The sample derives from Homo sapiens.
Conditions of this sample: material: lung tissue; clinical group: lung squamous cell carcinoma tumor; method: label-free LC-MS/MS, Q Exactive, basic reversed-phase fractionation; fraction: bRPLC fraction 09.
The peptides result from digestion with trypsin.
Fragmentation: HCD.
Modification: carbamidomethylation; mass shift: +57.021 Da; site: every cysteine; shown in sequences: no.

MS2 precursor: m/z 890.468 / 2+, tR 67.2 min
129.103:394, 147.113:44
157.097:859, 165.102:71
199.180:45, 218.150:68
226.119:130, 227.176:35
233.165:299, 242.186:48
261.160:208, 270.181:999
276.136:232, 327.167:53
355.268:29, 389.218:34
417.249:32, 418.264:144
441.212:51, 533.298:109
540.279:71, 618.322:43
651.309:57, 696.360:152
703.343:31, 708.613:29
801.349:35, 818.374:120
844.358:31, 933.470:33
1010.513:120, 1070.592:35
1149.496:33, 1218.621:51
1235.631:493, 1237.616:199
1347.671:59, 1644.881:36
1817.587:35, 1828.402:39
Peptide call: (carb)-ILFQPQTNVYDSLAK
Confidence: very strong, 99%
Mods: carbamylation on the N-terminus
Intensity explained: 84%
Bonds covered: 10 of 14
Source protein: Protein transport protein Sec24D (SEC24D, O94855)
Taxon: Homo sapiens
Stretches of unproven order: P5-Q6, T7-V9, S12-L13
Peaks accounted for:
147.113  y(1)+ +K
218.150  y(2)+ +A
418.264  y(4)+ +SL
533.298  y(5)+ +D
696.360  y(6)+ +Y
1010.513  y(9)+ +TNV
1235.631  y(11)+ +PQ
618.322  y(11)++
157.097  b(1)+ +(carb)-I
270.181  b(2)+ +L
417.249  b(3)+ +F
389.218  y(7)-H2O++
1218.621  y(11)-NH3+
129.103  a(1)+
242.186  a(2)+
226.119  int QP
233.165  int LF-CO
261.160  int LF
276.136  int FQ
327.167  int PQT
441.212  int PQTN
540.279  int PQTNV
703.343  int PQTNVY